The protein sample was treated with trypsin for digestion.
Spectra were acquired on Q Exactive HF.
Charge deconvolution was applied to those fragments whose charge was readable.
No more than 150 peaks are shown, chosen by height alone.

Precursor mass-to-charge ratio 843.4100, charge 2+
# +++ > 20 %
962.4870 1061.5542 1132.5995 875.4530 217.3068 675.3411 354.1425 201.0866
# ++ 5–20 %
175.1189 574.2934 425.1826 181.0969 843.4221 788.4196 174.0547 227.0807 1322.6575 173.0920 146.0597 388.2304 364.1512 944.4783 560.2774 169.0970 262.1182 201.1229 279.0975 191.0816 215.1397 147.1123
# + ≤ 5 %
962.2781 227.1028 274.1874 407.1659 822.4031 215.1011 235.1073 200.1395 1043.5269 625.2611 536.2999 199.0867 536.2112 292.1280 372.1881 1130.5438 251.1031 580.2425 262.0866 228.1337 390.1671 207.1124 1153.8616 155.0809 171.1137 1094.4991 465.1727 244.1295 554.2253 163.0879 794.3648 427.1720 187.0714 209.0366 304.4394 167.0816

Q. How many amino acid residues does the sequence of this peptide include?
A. Peptide length = 15 residues.

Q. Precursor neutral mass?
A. 1684.805 Da [(m/z − 1.00728) × 2].

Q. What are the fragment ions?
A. 175.1189 [y1 +R]; 274.1874 [y2 +V]; 388.2304 [y3 +N]; 574.2934 [y5 +GE]; 675.3411 [y6 +T]; 788.4196 [y7 +L]; 875.4530 [y8 +S]; 962.4870 [y9 +S]; 1061.5542 [y10 +V]; 1132.5995 [y11 +A]; 1322.6575 [y12 +W[+3.9949]]; 201.0866 [b2 +AE]; 364.1512 [b3 +Y]; 554.2253 [b4 +W[+3.9949]]; 625.2611 [b5 +A]; 944.4783 [y9-H2O]; 536.2112 [b4-H2O]; 173.0920 [a2]; 171.1137 [int(AV)]; 187.0714 [int(GE)]; 201.1229 [int(SL)]; 215.1397 [int(LT)]; 262.1182 [int(W[+3.9949]A)]; 354.1425 [int(YW[+3.9949])]; 425.1826 [int(YW[+3.9949]A)]

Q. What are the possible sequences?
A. AEYW[+3.9949]AVSSLTGENVR
Estimated confidence: very likely

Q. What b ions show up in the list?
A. b2, b3, b4 and b5.

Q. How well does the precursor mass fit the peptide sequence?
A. Calculated m/z 843.4101 implies an error of -0.1 ppm.

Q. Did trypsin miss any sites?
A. It has none.